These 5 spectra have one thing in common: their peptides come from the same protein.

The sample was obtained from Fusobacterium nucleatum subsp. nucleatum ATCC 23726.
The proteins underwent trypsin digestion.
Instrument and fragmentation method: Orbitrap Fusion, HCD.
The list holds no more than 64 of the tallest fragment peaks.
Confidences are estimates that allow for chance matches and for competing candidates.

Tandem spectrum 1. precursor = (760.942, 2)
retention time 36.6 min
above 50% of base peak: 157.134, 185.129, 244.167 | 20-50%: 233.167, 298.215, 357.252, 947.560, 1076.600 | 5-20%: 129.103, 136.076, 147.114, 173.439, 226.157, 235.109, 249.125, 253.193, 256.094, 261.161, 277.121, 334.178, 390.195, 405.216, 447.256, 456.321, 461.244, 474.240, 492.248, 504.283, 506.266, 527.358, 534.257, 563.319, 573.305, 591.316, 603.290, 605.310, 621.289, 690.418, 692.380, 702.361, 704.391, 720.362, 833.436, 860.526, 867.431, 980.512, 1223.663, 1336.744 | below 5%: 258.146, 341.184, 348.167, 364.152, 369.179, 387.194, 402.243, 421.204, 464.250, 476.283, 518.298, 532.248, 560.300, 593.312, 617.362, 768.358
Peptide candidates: {"AILFESGIYAVLPK": "99%"}
Peak assignments:
| m/z | ion |
|---|---|
| 147.114 | y1 +K |
| 244.167 | y2 +P |
| 357.252 | y3 +L |
| 456.321 | y4 +V |
| 527.358 | y5 +A |
| 690.418 | y6 +Y |
| 860.526 | y8 +GI |
| 947.560 | y9 +S |
| 1076.600 | y10 +E |
| 1223.663 | y11 +F |
| 185.129 | b2 +AI |
| 298.215 | b3 +L |
| 129.103 | y1-H2O |
| 226.157 | y2-H2O |
| 157.134 | a2 |
| 233.167 | internal-LF-CO |
| 235.109 | internal-YA |
| 249.125 | internal-FE-CO |
| 258.146 | internal-SGI |
| 261.161 | internal-LF |
| 277.121 | internal-FE |
| 334.178 | internal-GIY |
| 364.152 | internal-FES |
| 405.216 | internal-GIYA |
| 136.076 | imm(Y) |

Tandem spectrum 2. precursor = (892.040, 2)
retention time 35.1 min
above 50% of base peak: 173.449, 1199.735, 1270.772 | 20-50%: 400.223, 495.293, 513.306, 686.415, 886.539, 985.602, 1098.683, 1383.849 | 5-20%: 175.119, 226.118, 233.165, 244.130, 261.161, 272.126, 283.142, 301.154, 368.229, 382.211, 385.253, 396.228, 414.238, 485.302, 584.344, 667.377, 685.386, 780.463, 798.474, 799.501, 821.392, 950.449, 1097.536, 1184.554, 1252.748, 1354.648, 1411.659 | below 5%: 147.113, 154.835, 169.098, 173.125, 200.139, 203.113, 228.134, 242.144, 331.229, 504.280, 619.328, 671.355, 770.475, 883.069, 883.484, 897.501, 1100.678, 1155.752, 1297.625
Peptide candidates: {"VGDKIATLVSLSLTPLR": "99%"}
Peak assignments:
| m/z | ion |
|---|---|
| 175.119 | y1 +R |
| 385.253 | y3 +PL |
| 686.415 | y6 +SLT |
| 799.501 | y7 +L |
| 886.539 | y8 +S |
| 985.602 | y9 +V |
| 1098.683 | y10 +L |
| 1199.735 | y11 +T |
| 1270.772 | y12 +A |
| 1383.849 | y13 +I |
| 272.126 | b3 +VGD |
| 400.223 | b4 +K |
| 513.306 | b5 +I |
| 584.344 | b6 +A |
| 685.386 | b7 +T |
| 798.474 | b8 +L |
| 368.229 | y3-NH3 |
| 1252.748 | y12-H2O |
| 382.211 | b4-H2O |
| 495.293 | b5-H2O |
| 667.377 | b7-H2O |
| 780.463 | b8-H2O |
| 244.130 | a3 |
| 770.475 | a8 |

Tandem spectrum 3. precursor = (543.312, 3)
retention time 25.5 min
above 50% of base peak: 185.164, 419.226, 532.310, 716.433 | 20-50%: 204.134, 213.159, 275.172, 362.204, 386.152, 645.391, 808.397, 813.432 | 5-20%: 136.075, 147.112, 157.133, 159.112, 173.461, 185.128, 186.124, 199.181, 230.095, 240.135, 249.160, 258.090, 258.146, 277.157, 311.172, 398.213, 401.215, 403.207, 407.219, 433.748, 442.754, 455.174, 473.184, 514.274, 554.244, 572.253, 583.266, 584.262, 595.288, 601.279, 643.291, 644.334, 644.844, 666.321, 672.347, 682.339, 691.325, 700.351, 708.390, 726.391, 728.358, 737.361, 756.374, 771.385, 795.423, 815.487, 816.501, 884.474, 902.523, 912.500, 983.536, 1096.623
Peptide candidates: {"LVKPC(cam)QSVAILGSAGK": "99%"}
Peak assignments:
| m/z | ion |
|---|---|
| 147.112 | y1 +K |
| 204.134 | y2 +G |
| 275.172 | y3 +A |
| 362.204 | y4 +S |
| 419.226 | y5 +G |
| 532.310 | y6 +L |
| 645.391 | y7 +I |
| 716.433 | y8 +A |
| 815.487 | y9 +V |
| 902.523 | y10 +S |
| 644.334 | y13²⁺ +PC(cam)Q |
| 708.390 | y14²⁺ +K |
| 213.159 | b2 +LV |
| 726.391 | b6 |
| 813.432 | b7 +S |
| 407.219 | b7²⁺ |
| 912.500 | b8 +V |
| 983.536 | b9 +A |
| 1096.623 | b10 +I |
| 186.124 | y2-H2O |
| 258.146 | y3-NH3 |
| 401.215 | y5-H2O |
| 795.423 | b7-H2O |
| 398.213 | b7-H2O²⁺ |
| 185.164 | a2 |
| 157.133 | internal-AI-CO |
| 185.128 | internal-AI |
| 230.095 | internal-PC(cam)-CO |
| 258.090 | internal-PC(cam) |
| 386.152 | internal-PC(cam)Q |
| 473.184 | internal-PC(cam)QS |
| 572.253 | internal-PC(cam)QSV |
| 643.291 | internal-PC(cam)QSVA |
Likely interfering peptide: LYAAAGAEYR (2+, m/z 542.77): b2 277.157, y5 595.288, y6 666.321, y7 737.361, y8 808.397

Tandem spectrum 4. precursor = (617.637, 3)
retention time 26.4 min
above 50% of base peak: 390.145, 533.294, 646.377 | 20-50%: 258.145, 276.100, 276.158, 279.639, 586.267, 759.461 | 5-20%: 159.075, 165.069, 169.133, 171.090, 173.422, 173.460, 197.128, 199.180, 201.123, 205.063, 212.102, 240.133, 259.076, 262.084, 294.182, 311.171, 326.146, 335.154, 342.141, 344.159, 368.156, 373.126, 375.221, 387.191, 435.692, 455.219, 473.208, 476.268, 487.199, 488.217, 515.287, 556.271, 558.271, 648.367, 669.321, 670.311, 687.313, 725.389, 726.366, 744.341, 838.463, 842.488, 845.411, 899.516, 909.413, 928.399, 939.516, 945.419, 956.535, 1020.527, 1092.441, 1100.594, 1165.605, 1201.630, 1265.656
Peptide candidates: {"M(ox)QNPVTGSGGM(ox)LIGTVEK": "99%"}
Peak assignments:
| m/z | ion |
|---|---|
| 276.158 | y2 +EK |
| 375.221 | y3 +V |
| 476.268 | y4 +T |
| 533.294 | y5 +G |
| 646.377 | y6 +I |
| 759.461 | y7 +L |
| 1020.527 | y10 +GGM(ox) |
| 1265.656 | y13 +TGS |
| 276.100 | b2 +M(ox)Q |
| 390.145 | b3 +N |
| 487.199 | b4 +P |
| 586.267 | b5 +V |
| 687.313 | b6 +T |
| 744.341 | b7 +G |
| 945.419 | b10 +SGG |
| 1092.441 | b11 +M(ox) |
| 258.145 | y2-H2O |
| 515.287 | y5-H2O |
| 899.516 | y9-CH4SO |
| 1100.594 | y12-CH4SO |
| 212.102 | b2-CH4SO |
| 259.076 | b2-NH3 |
| 326.146 | b3-CH4SO |
| 928.399 | b10-NH3 |
| 558.271 | a5 |
| 159.075 | internal-TG |
| 169.133 | internal-PV-CO |
| 197.128 | internal-PV |
| 201.123 | internal-VT |
| 205.063 | internal-GM(ox) |
| 262.084 | internal-GGM(ox) |
| 311.171 | internal-NPV |
| 387.191 | internal-GTVE |

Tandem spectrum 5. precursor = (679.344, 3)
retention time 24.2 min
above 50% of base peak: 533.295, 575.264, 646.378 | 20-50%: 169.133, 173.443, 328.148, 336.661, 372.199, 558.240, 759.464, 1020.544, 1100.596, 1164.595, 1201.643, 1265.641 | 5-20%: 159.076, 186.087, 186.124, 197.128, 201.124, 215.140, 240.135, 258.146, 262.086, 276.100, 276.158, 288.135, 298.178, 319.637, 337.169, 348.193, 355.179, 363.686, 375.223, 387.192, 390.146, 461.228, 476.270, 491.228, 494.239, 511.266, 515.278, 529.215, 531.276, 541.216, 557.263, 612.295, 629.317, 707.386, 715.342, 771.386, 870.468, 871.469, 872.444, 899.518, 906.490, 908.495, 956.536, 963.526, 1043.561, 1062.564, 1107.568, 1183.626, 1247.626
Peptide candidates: {"GKM(ox)QNPVTGSGGM(ox)LIGTVEK": "99%"}
Peak assignments:
| m/z | ion |
|---|---|
| 276.158 | y2 +EK |
| 375.223 | y3 +V |
| 476.270 | y4 +T |
| 533.295 | y5 +G |
| 646.378 | y6 +I |
| 759.464 | y7 +L |
| 906.490 | y8 +M(ox) |
| 963.526 | y9 +G |
| 1020.544 | y10 +G |
| 1107.568 | y11 +S |
| 1164.595 | y12 +G |
| 1265.641 | y13 +T |
| 186.124 | b2 +GK |
| 575.264 | b5 +M(ox)QN |
| 288.135 | b5²⁺ |
| 336.661 | b6²⁺ +P |
| 771.386 | b7 +V |
| 872.444 | b8 +T |
| 258.146 | y2-H2O |
| 515.278 | y5-H2O |
| 899.518 | y9-CH4SO |
| 1100.596 | y12-CH4SO |
| 1201.643 | y13-CH4SO |
| 1247.626 | y13-H2O |
| 511.266 | b5-CH4SO |
| 558.240 | b5-NH3 |
| 328.148 | b6-NH3²⁺ |
| 707.386 | b7-CH4SO |
| 557.263 | b12-NH3²⁺ |
| 159.076 | internal-TG |
| 169.133 | internal-PV-CO |
| 197.128 | internal-PV |
| 201.124 | internal-VT |
| 262.086 | internal-GGM(ox) |
| 276.100 | internal-M(ox)Q |
| 298.178 | internal-PVT |
| 387.192 | internal-GTVE |
| 390.146 | internal-M(ox)QN |

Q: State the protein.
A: L-erythro-3,5-diaminohexanoate dehydrogenase (kdd, Q8RHX3).

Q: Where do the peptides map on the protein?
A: GKMQNPVTGSGGMLIGTVEK (77-96), MQNPVTGSGGMLIGTVEK (79-96), VGDKIATLVSLSLTPLR (109-125), AILFESGIYAVLPK (145-158), LVKPCQSVAILGSAGK (181-196).

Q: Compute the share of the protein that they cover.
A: Of the 345 residues in the protein, the peptides cover 67, or 19%.